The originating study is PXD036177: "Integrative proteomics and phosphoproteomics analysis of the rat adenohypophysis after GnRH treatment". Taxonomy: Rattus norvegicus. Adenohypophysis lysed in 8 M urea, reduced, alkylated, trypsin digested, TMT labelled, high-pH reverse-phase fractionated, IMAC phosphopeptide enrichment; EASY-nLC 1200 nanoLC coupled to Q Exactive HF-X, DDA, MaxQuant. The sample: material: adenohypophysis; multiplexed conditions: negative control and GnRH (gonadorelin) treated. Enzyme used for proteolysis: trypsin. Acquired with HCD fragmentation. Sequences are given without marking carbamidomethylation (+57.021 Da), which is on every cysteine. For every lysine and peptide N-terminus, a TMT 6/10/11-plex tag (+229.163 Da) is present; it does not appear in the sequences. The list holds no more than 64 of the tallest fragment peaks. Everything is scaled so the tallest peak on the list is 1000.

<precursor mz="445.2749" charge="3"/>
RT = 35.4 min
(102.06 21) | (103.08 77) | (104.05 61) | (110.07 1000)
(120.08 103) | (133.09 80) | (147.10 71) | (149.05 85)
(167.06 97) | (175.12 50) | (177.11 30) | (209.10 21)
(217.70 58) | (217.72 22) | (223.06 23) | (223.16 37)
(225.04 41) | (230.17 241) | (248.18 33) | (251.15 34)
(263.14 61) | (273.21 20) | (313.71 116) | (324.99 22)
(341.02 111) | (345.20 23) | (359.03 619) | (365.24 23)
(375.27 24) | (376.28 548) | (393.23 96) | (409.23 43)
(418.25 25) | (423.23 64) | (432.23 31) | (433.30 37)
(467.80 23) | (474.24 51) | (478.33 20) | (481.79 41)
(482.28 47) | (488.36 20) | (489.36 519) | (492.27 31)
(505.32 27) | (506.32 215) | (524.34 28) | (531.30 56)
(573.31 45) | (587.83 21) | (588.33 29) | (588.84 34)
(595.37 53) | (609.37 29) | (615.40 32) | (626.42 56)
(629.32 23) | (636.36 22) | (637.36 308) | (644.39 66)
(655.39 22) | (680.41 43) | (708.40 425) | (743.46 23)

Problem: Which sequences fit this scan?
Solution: {"YLMAHLK": "99%"}

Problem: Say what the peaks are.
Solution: 104.05: immonium M, 110.07: immonium H, 209.10: internal AH, 223.16: internal HL-CO, 230.17: intact tag, 251.15: internal HL, 313.71: y3++, 365.24: a1, 376.28: y1, 393.23: b1, 423.23: b5++, 478.33: a2, 489.36: y2, 506.32: b2, 609.37: a3, 626.42: y3, 637.36: b3, 708.40: b4

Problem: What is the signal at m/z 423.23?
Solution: You are looking at b5++ at m/z 423.23, which corresponds to the first 5 residues (YLMAH), charge 2+.

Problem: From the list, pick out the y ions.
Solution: y1, y2 and y3.

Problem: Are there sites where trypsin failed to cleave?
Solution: No site was missed.